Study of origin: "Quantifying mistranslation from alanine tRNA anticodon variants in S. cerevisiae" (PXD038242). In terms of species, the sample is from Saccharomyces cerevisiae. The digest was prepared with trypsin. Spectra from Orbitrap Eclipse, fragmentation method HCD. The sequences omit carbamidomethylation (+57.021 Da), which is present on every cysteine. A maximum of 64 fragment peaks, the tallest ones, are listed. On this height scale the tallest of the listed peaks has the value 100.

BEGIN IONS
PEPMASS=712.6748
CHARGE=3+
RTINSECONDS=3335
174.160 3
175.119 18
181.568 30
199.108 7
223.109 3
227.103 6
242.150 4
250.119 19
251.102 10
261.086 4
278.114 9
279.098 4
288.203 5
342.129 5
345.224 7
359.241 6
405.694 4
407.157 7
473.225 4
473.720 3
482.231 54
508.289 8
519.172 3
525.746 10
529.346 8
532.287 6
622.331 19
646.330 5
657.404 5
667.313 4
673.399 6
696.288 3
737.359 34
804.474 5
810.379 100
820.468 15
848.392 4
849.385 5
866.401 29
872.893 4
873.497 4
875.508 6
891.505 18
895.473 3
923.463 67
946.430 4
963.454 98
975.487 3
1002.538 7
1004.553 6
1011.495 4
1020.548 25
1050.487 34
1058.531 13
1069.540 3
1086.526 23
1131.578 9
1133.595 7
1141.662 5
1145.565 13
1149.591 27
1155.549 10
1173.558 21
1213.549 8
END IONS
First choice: FRVEYDIYSPEDNYK(ac)R [99%]
Modified residues: acetylation on K15
Monoisotopic mass: 2134.9960 Da
Matched intensity: 73%
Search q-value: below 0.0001
From protein: Oxalate--CoA ligase (PCS60, P38137)
Protein positions: 148-163
Species: Saccharomyces cerevisiae
Measured neutral mass: 2135.003 Da
Order not shown by the fragments: F1-E4, Y5-D6
What each peak is: y1+ 175.119, PE-CO internal 199.108, YS-CO internal 223.109, PE internal 227.103, NY-CO internal 250.119, YS internal 251.102, NY internal 278.114, YD internal 279.098, PED internal 342.129, y2+ 345.224, b6++ 405.694, y7-H2O++ 473.225, y7-NH3++ 473.720, y7++ 482.231, y3+ 508.289, y8++ 525.746, b4+ 532.287, y4+ 622.331, y5+ 737.359, b6+ 810.379, y6-H2O+ 848.392, y6+ 866.401, a7+ 895.473, b7+ 923.463, y7-NH3+ 946.430, y7+ 963.454, y8+ 1050.487, a8+ 1058.531, b8+ 1086.526, a9+ 1145.565, b9-H2O+ 1155.549, b9+ 1173.558, y9+ 1213.549